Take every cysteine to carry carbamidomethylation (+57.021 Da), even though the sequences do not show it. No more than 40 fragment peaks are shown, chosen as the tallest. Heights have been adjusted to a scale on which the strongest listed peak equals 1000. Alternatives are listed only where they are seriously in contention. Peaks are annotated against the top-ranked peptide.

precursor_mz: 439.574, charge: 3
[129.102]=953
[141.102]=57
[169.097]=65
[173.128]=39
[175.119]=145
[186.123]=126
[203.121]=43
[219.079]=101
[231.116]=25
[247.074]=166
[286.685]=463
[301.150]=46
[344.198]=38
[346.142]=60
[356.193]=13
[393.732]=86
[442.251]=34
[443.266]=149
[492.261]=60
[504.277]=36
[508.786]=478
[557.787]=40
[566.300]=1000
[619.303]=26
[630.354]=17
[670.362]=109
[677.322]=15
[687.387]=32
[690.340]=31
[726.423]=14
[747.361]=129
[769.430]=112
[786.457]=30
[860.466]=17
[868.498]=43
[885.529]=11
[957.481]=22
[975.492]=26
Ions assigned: 175.119 is y1 +R; 286.685 is y4²⁺ +IQR; 687.387 is y5 +D; 344.198 is y5²⁺; 786.457 is y6 +V; 393.732 is y6²⁺; 885.529 is y7 +V; 443.266 is y7²⁺; 508.786 is y8²⁺ +M; 566.300 is y9²⁺ +D; 186.123 is b2 +GK; 301.150 is b3 +D; 442.251 is y3-NH3; 670.362 is y5-NH3; 769.430 is y6-NH3; 868.498 is y7-NH3; 557.787 is y9-NH3²⁺; 169.097 is b2-NH3; 203.121 is internal MV-CO; 219.079 is internal DM-CO; 231.116 is internal MV; 247.074 is internal DM; 346.142 is internal DMV
ID: GKDMVVDIQRR (0.99)
Monoisotopic mass: 1315.7031 Da; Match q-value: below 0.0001; Source protein: Nuclear migration protein nudC (NUDC, Q9Y266); Organism: Homo sapiens; Precursor neutral mass: 1315.700 Da

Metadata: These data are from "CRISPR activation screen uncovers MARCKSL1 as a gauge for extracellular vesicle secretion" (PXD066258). The sample comes from Homo sapiens. Digestion enzyme: trypsin. The technique used to fragment the peptides was HCD.